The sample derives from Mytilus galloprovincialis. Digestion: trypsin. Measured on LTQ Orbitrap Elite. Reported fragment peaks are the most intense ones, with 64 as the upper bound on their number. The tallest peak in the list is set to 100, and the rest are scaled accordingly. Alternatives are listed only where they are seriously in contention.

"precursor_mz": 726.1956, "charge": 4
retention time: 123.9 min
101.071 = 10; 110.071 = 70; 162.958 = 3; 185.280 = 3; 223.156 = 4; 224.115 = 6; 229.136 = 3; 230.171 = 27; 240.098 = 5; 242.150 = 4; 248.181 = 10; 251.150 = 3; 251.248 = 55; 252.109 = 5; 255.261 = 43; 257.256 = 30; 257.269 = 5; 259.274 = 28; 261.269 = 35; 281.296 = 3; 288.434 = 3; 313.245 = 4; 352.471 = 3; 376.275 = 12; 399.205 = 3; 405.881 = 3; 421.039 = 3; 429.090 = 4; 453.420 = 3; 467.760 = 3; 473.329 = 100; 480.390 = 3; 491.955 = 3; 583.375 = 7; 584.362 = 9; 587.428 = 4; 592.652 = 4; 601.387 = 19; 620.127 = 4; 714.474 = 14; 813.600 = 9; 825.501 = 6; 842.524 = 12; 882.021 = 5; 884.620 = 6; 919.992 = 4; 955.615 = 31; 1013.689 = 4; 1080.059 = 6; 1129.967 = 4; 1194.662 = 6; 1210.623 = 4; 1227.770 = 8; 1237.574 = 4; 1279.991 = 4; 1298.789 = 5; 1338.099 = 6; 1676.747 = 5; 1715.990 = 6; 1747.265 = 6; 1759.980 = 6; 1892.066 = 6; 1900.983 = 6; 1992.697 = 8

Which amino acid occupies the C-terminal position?
Lysine [K].

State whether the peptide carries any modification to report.
Yes, the peptide carries a TMT 6/10/11-plex tag on the N-terminus, a TMT 6/10/11-plex tag on K1 and a TMT 6/10/11-plex tag on K19.

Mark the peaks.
{"Imm-Q": 101.071, "Imm-H": 110.071, "internal-HL-CO": 223.156, "internal-NH-CO": 224.115, "cleaved tag": 230.171, "internal-LQ": 242.150, "internal-HL": 251.150, "internal-NH": 252.109, "y1": 376.275, "y2": 473.329, "y3-H2O": 583.375, "y3-NH3": 584.362, "b1": 587.428, "y3": 601.387, "y4": 714.474, "b3": 813.600, "y5-NH3": 825.501, "y5": 842.524, "b4": 884.620, "y6": 955.615, "b7": 1227.770}

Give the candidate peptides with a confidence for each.
[+229.1629]-K[+229.1629]LIAQSQQVQNHLLQIQPK[+229.1629], 99%